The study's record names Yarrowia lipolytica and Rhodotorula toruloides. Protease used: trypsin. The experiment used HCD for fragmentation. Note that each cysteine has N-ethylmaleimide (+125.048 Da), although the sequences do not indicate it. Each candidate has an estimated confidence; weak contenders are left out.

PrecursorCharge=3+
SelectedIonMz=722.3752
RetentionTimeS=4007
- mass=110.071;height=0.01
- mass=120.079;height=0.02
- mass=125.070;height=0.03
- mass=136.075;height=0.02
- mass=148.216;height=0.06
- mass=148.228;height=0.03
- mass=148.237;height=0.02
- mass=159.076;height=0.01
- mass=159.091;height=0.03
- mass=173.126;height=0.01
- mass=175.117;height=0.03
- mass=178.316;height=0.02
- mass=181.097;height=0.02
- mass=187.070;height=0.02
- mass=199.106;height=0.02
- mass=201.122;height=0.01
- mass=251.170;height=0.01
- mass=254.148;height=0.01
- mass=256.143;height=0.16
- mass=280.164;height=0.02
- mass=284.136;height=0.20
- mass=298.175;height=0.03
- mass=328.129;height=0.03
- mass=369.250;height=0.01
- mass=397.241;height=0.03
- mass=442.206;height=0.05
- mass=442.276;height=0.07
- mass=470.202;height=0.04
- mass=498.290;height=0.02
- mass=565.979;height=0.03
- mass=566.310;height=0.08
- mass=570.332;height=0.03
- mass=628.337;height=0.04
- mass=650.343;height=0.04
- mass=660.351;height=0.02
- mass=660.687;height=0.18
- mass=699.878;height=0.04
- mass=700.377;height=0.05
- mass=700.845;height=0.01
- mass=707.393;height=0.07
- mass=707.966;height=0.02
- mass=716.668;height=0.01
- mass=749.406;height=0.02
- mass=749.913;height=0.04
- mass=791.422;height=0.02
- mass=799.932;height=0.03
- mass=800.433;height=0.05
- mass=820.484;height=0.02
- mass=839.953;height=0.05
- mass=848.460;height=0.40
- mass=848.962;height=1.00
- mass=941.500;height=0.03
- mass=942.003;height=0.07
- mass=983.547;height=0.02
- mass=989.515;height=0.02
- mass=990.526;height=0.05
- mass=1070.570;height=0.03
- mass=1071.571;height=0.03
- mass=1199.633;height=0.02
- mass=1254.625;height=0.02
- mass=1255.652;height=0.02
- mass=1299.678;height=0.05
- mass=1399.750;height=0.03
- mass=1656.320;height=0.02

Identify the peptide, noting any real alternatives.
1. ADPWPTVVTQSYIHQPVAR 99%

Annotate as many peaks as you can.
175.117,y1
442.276,y4
570.332,y5
707.393,y6
820.484,y7
983.547,y8
1070.570,y9
1299.678,y11
650.343,y11++
699.878,y12++
749.406,y13++
799.932,y14++
848.460,y15++
941.500,y16++
660.351,y17+++
187.070,b2
470.202,b4
791.422,y14-NH3++
839.953,y15-NH3++
159.076,a2
442.206,a4
280.164,internal PTV-H2O
298.175,internal PTV
397.241,internal PTVV
498.290,internal PTVVT
110.071,imm H
136.075,imm Y
159.091,imm W
700.377,y12++ isotope
800.433,y14++ isotope
1071.571,y9 isotope